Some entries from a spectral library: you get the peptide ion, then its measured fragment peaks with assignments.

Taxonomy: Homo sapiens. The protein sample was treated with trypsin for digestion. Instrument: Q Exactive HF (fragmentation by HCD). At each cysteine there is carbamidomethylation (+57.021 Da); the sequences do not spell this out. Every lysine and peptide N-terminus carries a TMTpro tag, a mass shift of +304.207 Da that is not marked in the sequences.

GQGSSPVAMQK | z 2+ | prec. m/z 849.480
<peaks>
1542.832 | 1000
1537.816 | 858
721.381 | 792 [b5]
451.320 | 791 [y1]
433.273 | 696
781.456 | 683 [y4]
917.502 | 670 [b7]
977.579 | 657 [y6]
230.170 | 607
988.539 | 601 [b8]
546.357 | 589
1541.828 | 505
1089.625 | 491
710.420 | 485 [y3]
305.214 | 452 [intact tag]
579.379 | 412 [y2]
817.990 | 402
634.349 | 401 [b4]
490.294 | 370 [b2]
1536.813 | 335
233.180 | 312
1119.578 | 305 [b9]
362.236 | 298 [b1]
1540.829 | 280
1247.636 | 232 [b10]
1153.621 | 226
213.253 | 219
889.508 | 213 [a7]
693.387 | 198 [y3-NH3]
547.316 | 195 [b3]
1208.663 | 195 [y9]
703.371 | 188 [b5-H2O]
1064.611 | 188 [y7]
518.362 | 155
1473.829 | 151
232.177 | 147
840.965 | 141 [precursor-NH3(2+)]
562.351 | 134 [y2-NH3]
606.353 | 124 [a4]
1393.736 | 119
1468.779 | 114
1525.800 | 113
388.286 | 110
1519.785 | 107
621.387 | 99
462.298 | 98 [a2]
1524.801 | 93
756.425 | 93
840.471 | 87 [precursor-H2O(2+)]
1479.840 | 86
822.457 | 83
1466.773 | 77
880.520 | 76 [y5]
432.270 | 74
1523.796 | 74
692.422 | 74
1151.639 | 70 [y8]
1522.807 | 64
704.364 | 64
818.431 | 64 [b6]
179.170 | 63
748.412 | 62
771.462 | 60
1202.705 | 60
</peaks>
Confidence: 0.99

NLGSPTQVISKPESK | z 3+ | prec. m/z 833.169
<peaks>
764.449 | 1000 [y4]
676.396 | 448 [b4]
1169.178 | 345
233.181 | 344
305.215 | 323 [intact tag]
419.258 | 284 [b1]
1505.726 | 265
603.311 | 240
1062.508 | 233
230.170 | 225
488.284 | 208
538.353 | 203 [y2]
451.321 | 197 [y1]
388.289 | 191
532.342 | 180 [b2]
110.072 | 178
1283.786 | 174 [y6]
589.364 | 174 [b3]
1101.624 | 173 [b8]
1168.679 | 164
604.364 | 156
1002.556 | 148 [b7]
175.119 | 134
376.252 | 133
1214.710 | 125 [b9]
1504.723 | 125
1508.733 | 120
642.396 | 119 [y6(2+)]
867.525 | 118 [b11(2+)]
1510.736 | 101
859.020 | 99 [b11-NH3(2+)]
327.166 | 92 [internal PTQ]
732.419 | 89
1171.694 | 88
874.498 | 85 [b6]
1396.877 | 82 [y7]
911.549 | 82 [y11(2+)]
853.527 | 78
698.938 | 77 [y7(2+)]
520.342 | 76 [y2-H2O]
213.743 | 75
658.385 | 73 [b4-H2O]
858.520 | 71 [b11-H2O(2+)]
1290.616 | 71
703.430 | 71
504.348 | 70 [a2]
1573.907 | 70
1160.677 | 68
648.402 | 67 [a4]
598.880 | 64 [y5(2+)]
1196.752 | 62 [y5]
179.170 | 60
2175.221 | 59
359.240 | 59
232.177 | 57
1307.632 | 55
1058.655 | 52
824.429 | 52
101.071 | 51 [immonium Q]
426.236 | 51 [internal PTQV]
1318.767 | 50
136.076 | 50
348.257 | 50
1487.702 | 49
</peaks>
Confidence: 0.99